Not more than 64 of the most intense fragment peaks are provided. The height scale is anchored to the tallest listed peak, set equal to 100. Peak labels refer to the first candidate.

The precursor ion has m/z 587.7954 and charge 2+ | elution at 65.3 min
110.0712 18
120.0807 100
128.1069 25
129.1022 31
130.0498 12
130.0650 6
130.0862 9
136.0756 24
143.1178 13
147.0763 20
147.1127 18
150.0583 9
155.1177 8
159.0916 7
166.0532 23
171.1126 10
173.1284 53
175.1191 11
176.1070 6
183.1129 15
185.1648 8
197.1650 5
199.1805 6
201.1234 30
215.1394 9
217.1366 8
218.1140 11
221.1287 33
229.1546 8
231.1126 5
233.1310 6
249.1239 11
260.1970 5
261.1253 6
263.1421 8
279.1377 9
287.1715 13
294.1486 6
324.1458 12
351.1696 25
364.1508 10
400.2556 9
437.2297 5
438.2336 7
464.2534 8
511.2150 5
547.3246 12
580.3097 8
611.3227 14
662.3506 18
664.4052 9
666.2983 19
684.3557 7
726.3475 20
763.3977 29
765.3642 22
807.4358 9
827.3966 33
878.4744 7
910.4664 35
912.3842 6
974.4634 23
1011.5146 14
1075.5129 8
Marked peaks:
ion	m/z
y1 +K	147.1127
y2 +M[Oxidation]	294.1486
y3 +G	351.1696
y4 +L	464.2534
y5 +F	611.3227
y6 +D	726.3475
y7 +T	827.3966
y8 +F	974.4634
y9 +T	1075.5129
b2 +VT	201.1234
y1-18	129.1022
y1-17	130.0862
y3-64	287.1715
y4-64	400.2556
y5-64	547.3246
y6-64	662.3506
y7-64	763.3977
y8-64	910.4664
y9-64	1011.5146
b2-18	183.1129
a2	173.1284
int FTD	364.1508
int FTDF	511.2150
immonium F	120.0807
Candidate peptides: {"VTFTDFLGM[Oxidation]K": 0.99}
Mods: oxidation on M9 | Molecular formula: C54H83N11O16S | Monoisotopic mass: 1173.5740 Da | Order not shown by the fragments: none
Probably mixed in: ILAEEGAVVAGGLAAYAGK [z=3] - y4 438.2336, y6 580.3097, b7 684.3557, y9 807.4358, y10 878.4744

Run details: The peptides come from proteins digested with trypsin. Recorded with HCD fragmentation (instrument: Orbitrap Exploris 480).